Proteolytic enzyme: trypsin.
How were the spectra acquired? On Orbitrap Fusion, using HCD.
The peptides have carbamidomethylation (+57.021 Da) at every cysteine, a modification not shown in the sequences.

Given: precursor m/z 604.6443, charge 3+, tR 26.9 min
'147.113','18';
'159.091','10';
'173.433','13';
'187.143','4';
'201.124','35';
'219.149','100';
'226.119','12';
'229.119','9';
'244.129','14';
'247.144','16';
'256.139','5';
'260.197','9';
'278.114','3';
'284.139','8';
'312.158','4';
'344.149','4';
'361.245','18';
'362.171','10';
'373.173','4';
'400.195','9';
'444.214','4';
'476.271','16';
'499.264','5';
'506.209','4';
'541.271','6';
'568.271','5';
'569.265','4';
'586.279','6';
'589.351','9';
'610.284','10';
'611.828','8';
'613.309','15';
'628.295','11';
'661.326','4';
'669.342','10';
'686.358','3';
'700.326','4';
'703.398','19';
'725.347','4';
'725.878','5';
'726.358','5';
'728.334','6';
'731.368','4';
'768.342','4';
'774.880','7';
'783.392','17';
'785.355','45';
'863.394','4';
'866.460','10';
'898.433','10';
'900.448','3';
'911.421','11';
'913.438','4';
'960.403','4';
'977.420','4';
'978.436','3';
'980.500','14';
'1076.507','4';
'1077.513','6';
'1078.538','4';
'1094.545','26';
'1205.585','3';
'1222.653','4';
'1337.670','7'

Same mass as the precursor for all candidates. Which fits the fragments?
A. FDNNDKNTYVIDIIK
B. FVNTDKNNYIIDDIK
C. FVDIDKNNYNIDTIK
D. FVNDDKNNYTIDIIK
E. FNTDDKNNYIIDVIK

Choice C (FVDIDKNNYNIDTIK).

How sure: 99%
Explained peaks: 147.113: y1; 260.197: y2; 361.245: y3; 476.271: y4; 589.351: y5; 703.398: y6; 866.460: y7; 980.500: y8; 1094.545: y9; 1222.653: y10; 611.828: y10²⁺; 1337.670: y11; 669.342: y11²⁺; 725.878: y12²⁺; 783.392: y13²⁺; 247.144: b2; 362.171: b3; 1077.513: y9-NH3; 774.880: y13-NH3²⁺; 219.149: a2; 201.124: internal DI-CO; 229.119: internal DI; 244.129: internal DK; 278.114: internal NY